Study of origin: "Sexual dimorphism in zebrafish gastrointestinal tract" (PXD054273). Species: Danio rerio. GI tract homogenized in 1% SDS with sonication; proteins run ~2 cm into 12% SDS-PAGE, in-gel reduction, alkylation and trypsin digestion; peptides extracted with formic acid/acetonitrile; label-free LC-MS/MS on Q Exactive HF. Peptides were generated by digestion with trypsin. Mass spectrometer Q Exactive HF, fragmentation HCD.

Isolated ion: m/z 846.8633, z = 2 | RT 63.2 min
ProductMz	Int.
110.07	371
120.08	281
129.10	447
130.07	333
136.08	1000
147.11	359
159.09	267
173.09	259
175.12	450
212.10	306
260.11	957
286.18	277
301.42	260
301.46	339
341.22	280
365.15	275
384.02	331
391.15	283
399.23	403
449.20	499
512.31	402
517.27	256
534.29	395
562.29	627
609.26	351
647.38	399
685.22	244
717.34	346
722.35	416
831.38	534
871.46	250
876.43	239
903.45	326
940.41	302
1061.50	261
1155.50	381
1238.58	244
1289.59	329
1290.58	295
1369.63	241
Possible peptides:
1. VC(+57.02)MFSQW(+31.99)IADTM(+15.99)R (90%)
Molecular formula: C71H109N19O23S3; Calculated mass: 1691.7106 Da; Precursor mass error: +0.9 ppm; Cleavages seen: 6 of 12; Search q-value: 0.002; Stretches of unproven order: V1-C2, F4-W7, D10-M12
What each peak is: 260.11 -> b2, 175.12 -> y1, 722.35 -> y6, 1155.50 -> b9, 609.26 -> y5, 391.15 -> b3, 120.08 -> immonium F, 159.09 -> immonium W, 1238.58 -> y10-CH4SO